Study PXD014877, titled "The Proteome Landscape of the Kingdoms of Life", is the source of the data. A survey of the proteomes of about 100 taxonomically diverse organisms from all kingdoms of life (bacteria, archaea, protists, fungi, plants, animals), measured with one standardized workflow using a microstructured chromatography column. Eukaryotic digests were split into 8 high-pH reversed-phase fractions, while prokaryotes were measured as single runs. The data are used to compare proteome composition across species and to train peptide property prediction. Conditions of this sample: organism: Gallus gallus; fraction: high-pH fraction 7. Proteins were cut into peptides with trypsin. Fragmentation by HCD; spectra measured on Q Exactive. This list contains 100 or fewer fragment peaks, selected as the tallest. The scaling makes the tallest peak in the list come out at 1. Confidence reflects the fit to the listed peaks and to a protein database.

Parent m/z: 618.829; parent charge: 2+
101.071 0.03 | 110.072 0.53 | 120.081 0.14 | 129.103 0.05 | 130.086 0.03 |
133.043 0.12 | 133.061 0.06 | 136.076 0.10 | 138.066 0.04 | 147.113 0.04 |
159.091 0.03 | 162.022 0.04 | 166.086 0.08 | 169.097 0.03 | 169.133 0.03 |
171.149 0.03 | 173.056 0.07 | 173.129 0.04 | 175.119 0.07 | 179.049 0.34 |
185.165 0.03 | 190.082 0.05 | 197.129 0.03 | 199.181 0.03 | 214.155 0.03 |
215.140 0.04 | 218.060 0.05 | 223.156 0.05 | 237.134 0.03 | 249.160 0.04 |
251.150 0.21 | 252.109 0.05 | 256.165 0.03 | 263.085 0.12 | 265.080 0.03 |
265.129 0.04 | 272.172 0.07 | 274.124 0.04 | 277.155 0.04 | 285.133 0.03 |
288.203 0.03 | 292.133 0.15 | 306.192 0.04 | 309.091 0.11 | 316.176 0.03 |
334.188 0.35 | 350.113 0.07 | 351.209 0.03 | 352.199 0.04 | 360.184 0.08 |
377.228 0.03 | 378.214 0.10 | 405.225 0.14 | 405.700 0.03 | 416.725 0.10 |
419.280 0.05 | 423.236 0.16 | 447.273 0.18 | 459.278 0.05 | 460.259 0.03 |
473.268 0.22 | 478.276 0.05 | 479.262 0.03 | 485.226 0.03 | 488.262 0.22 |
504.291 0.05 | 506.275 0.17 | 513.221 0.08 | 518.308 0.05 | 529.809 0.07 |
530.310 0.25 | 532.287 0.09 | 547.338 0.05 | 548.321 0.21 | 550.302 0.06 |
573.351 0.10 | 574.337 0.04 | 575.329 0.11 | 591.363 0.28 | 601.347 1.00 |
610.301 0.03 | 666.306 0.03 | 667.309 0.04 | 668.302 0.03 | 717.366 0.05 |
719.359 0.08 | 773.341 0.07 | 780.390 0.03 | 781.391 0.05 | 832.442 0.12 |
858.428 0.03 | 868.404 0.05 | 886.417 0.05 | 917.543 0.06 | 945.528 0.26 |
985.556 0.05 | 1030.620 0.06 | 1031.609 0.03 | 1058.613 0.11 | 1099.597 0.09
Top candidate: HNVRPDLLLC(cam), probability 0.99
Modified residues: carbamidomethylation on C10
Formula: C53H89N17O15S
Theoretical neutral mass: 1235.6445 Da
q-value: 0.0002
Species: Gallus gallus
Measured neutral mass: 1235.643 Da
Specificity: one end was not made by the enzyme
Ions assigned:
imm(H)	110.072
imm(C(cam))	133.043
y1	179.049
b2	252.109
y2-H2O	274.124
y2	292.133
b6++	360.184
b7++	416.725
b8++	473.268
b9++	529.809
y9++	550.302
b6	719.359
b7	832.442
b8	945.528
y8	985.556
a9	1030.620
b9	1058.613
y9	1099.597